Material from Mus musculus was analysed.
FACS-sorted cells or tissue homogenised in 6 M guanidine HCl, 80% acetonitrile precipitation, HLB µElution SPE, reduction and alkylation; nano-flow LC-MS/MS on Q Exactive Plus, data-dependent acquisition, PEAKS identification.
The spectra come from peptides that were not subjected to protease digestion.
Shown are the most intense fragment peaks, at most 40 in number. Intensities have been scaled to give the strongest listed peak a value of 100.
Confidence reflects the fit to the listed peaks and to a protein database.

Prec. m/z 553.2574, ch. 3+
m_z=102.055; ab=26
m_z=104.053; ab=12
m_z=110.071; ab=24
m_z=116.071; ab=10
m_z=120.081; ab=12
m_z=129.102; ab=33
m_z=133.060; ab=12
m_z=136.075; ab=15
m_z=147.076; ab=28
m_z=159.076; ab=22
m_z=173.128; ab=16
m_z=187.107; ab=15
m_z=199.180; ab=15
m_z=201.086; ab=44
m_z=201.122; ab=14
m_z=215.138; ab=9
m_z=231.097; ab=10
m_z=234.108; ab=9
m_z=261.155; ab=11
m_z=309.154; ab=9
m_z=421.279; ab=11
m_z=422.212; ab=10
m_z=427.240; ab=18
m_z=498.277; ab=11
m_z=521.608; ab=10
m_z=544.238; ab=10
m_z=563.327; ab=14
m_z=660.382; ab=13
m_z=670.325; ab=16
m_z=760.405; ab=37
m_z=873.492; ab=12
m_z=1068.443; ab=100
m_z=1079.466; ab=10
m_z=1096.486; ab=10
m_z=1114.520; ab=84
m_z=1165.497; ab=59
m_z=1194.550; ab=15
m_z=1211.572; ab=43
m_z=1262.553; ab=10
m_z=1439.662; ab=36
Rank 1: RGNVAGDSKNDPPMEA
Posterior probability: 0.90
Modifications: none | Monoisotopic mass: 1656.7526 Da | Mass error: -1.3 ppm | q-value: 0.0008 | Precursor neutral mass: 1656.750 Da
Assigned peaks:
- 544.238: y5
- 427.240: b4
- 498.277: b5 +A
- 670.325: b7 +GD
- 1114.520: b11
- 1211.572: b12 +P
- 1439.662: b14 +PM
- 201.086: y2-H2O
- 1194.550: b12-NH3
- 102.055: immonium E
- 104.053: immonium M